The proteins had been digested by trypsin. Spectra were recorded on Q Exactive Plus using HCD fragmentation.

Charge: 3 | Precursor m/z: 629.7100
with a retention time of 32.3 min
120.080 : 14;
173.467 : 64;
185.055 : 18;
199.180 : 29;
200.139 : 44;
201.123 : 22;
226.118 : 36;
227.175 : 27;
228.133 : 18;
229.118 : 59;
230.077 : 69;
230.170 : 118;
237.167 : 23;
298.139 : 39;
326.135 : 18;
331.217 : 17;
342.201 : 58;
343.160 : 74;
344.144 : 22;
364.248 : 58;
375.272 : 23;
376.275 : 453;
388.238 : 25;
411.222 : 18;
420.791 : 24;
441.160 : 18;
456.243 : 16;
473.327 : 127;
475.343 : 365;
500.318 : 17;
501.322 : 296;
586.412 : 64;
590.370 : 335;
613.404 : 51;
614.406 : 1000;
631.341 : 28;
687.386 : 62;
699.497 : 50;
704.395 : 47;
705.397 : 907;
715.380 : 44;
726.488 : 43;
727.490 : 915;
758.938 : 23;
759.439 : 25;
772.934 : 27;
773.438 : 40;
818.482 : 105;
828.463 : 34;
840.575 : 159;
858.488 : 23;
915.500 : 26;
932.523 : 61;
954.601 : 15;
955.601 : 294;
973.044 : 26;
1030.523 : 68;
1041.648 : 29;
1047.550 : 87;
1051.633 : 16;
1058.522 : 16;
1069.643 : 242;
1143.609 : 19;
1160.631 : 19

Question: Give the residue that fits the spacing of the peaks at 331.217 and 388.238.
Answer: The gap is 57.021, which matches glycine (G), residue mass 57.021.

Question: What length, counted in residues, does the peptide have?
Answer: Length: 13 residues.

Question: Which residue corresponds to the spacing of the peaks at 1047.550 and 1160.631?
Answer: The difference is 113.081, which corresponds to leucine or isoleucine (L/I), residue mass 113.084.

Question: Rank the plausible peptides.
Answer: [+229.1629]-TGLIIIDNIDDVK[+229.1629] (near certain)

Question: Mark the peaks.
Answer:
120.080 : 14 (none);
173.467 : 64 (none);
185.055 : 18 (none);
199.180 : 29 (internal LI-CO);
200.139 : 44 (internal NI-CO);
201.123 : 22 (internal ID-CO);
226.118 : 36 (none);
227.175 : 27 (internal LI);
228.133 : 18 (internal NI);
229.118 : 59 (internal ID);
230.077 : 69 (internal DN);
230.170 : 118 (intact tag);
237.167 : 23 (none);
298.139 : 39 (none);
326.135 : 18 (none);
331.217 : 17 (b1);
342.201 : 58 (internal IID);
343.160 : 74 (internal IDN);
344.144 : 22 (internal IDD);
364.248 : 58 (none);
375.272 : 23 (none);
376.275 : 453 (y1);
388.238 : 25 (b2);
411.222 : 18 (none);
420.791 : 24 (none);
441.160 : 18 (none);
456.243 : 16 (internal IIDN);
473.327 : 127 (a3);
475.343 : 365 (y2);
500.318 : 17 (none);
501.322 : 296 (b3);
586.412 : 64 (a4);
590.370 : 335 (y3);
613.404 : 51 (none);
614.406 : 1000 (b4);
631.341 : 28 (none);
687.386 : 62 (y4-H2O);
699.497 : 50 (a5);
704.395 : 47 (none);
705.397 : 907 (y4);
715.380 : 44 (none);
726.488 : 43 (none);
727.490 : 915 (b5);
758.938 : 23 (none);
759.439 : 25 (none);
772.934 : 27 (none);
773.438 : 40 (none);
818.482 : 105 (y5);
828.463 : 34 (none);
840.575 : 159 (b6);
858.488 : 23 (none);
915.500 : 26 (y6-NH3);
932.523 : 61 (y6);
954.601 : 15 (none);
955.601 : 294 (b7);
973.044 : 26 (none);
1030.523 : 68 (y7-NH3);
1041.648 : 29 (a8);
1047.550 : 87 (y7);
1051.633 : 16 (b8-H2O);
1058.522 : 16 (none);
1069.643 : 242 (b8);
1143.609 : 19 (y8-NH3);
1160.631 : 19 (y8)

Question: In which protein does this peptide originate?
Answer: tRNA ligase (CTHT_0034810, G0S6G2, Chaetomium thermophilum), residues 270 to 282.